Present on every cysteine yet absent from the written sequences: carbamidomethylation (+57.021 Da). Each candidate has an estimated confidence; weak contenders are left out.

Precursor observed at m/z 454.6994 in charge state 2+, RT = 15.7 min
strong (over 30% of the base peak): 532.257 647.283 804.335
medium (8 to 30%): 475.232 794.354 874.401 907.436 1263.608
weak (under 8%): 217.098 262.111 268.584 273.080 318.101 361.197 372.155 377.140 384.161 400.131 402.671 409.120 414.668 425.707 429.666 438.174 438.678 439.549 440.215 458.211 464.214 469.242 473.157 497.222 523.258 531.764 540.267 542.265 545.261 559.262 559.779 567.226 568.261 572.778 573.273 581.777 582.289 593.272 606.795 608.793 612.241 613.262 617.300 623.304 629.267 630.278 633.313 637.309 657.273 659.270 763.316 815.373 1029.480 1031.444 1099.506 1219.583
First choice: NFDGNWR
Estimated probability: 99%
Also possible: -
Elemental formula: C40H53N13O12
Error: -10.4 ppm
Share of listed intensity explained: 46%
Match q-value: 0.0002
Source protein: RNB domain-containing protein (PDIGIT_LOCUS819, A0A9W4U3Q2)
Neutral mass: 907.384 Da
Order taken from the database: W6-R7
Fragment ions: [(262.111, "b2"), (361.197, "y2"), (377.140, "b3"), (458.211, "y3-17"), (475.232, "y3"), (532.257, "y4"), (629.267, "y5-18"), (647.283, "y5"), (794.354, "y6")]

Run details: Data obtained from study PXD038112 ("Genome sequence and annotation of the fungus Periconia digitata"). Species: Periconia digitata. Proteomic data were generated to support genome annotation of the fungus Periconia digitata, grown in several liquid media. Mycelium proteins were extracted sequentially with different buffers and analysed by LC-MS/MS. Recorded for this sample: strain: Y3 (CNCM I-4278); material: mycelium. The peptides come from proteins digested with trypsin. The spectra were recorded on timsTOF Pro.